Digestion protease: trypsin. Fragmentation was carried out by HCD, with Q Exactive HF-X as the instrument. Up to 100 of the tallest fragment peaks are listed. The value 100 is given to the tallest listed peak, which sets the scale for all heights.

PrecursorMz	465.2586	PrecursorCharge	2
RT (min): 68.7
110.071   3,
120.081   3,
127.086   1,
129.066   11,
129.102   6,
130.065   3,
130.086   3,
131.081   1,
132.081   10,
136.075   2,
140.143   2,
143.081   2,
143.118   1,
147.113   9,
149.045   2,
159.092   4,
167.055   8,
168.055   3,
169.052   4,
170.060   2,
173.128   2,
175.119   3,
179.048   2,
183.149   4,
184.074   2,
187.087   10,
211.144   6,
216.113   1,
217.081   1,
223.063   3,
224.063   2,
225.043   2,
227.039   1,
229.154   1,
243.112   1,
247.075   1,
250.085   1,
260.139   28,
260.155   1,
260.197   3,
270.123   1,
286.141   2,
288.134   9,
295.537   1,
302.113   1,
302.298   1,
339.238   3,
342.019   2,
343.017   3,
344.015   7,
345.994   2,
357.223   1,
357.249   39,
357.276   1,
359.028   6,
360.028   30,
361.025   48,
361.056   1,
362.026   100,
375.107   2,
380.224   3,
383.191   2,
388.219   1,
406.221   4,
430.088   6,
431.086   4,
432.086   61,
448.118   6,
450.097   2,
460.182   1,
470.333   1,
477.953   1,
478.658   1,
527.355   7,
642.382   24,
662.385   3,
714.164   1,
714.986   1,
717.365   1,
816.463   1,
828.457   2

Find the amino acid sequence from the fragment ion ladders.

Precursor m/z = 465.2586, charge = 2+, neutral mass = 928.503 Da.

y-ion ladder, read starting at the C-terminus, from H2O plus a proton (19.018):
y1 147.113: +128.095 = K
y2 260.197: +113.084 = L/I
y3 357.249: +97.052 = P
y4 470.333: +113.084 = L/I
y5 527.355: +57.022 = G
y6 642.382: +115.027 = D
y7 828.457: +186.075 = W
How far from the last y ion to MH+? 101.05 = T

Starting from a proton (1.007), the b series reads from the N-terminus:
b2 288.134: +287.127 = a gap that fits M + R, or T + W (order open)
b4 460.182: +172.048 = a gap that fits D + G (order open)

TWDGIPLK is the matched peptide, and its calculated mass is 928.502 Da. The masses do not tell L from I, so that choice is not read from the ladders.

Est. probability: 0.99
Ion assignments: y3 (357.249), a2 (260.139), y6 (642.382), b2 (288.134), y1 (147.113), y5 (527.355), y1-H2O (129.102), immonium W (159.092), y7-NH3 2+ (406.221), y1-NH3 (130.086), y3-H2O (339.238), y2 (260.197), y7 (828.457), internal DGIP (383.191), internal DGI (286.141), y4 (470.333), b4 (460.182), b2-H2O (270.123)